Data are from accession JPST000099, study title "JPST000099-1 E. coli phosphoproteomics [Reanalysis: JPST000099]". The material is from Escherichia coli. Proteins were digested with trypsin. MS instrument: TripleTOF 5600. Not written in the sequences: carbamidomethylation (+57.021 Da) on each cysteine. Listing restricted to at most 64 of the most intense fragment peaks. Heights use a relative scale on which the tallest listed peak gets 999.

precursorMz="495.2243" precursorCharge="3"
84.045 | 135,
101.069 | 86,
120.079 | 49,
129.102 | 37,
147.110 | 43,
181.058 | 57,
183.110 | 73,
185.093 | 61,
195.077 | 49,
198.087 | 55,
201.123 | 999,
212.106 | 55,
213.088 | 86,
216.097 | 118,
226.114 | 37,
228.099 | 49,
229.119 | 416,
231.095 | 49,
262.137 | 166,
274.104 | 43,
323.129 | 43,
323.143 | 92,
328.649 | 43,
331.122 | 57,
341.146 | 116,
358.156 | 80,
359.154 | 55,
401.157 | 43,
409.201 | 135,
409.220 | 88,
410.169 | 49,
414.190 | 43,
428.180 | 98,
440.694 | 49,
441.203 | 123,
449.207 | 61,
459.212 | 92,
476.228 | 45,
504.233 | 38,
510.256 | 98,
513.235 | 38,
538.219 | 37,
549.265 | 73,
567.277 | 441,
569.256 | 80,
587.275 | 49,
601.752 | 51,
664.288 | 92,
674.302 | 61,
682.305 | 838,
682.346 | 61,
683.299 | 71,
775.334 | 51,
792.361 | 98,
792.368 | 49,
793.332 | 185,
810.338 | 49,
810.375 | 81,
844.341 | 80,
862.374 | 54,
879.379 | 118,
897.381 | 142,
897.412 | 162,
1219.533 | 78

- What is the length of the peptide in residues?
  A total of 13 residues.

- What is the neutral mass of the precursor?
  M = (m/z − 1.00728) × 3 = 1482.651 Da.

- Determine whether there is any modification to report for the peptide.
  Nope.

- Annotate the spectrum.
  imm E-H2O 84.05
imm F 120.08
y1-H2O 129.10
y1 147.11
internal-QS-H2O 198.09
a2 201.12
internal-QS 216.10
b2 229.12
y2 262.14
internal-DGT 274.10
internal-ETQ-H2O 341.15
b3 358.16
internal-ETQ 359.15
y3 409.20
y8-NH3++ 440.69
b4-H2O 441.20
y8++ 449.21
b4 459.21
y9-H2O++ 504.23
y4 510.26
y9++ 513.24
y5-H2O 549.27
y5 567.28
b5-H2O 569.26
b5 587.28
y6-H2O 664.29
b6 674.30
y6 682.31
y7-H2O 792.36
y7-NH3 793.33
y7 810.38
y8-H2O 879.38
y8 897.38

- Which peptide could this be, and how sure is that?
  DLETQSQDGTFDK
Confidence in the match: 99%

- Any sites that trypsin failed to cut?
  No missed cleavages.

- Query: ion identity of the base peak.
  m/z 201.123 corresponds to a2, i.e. the first 2 residues (DL), charge 1+, minus CO.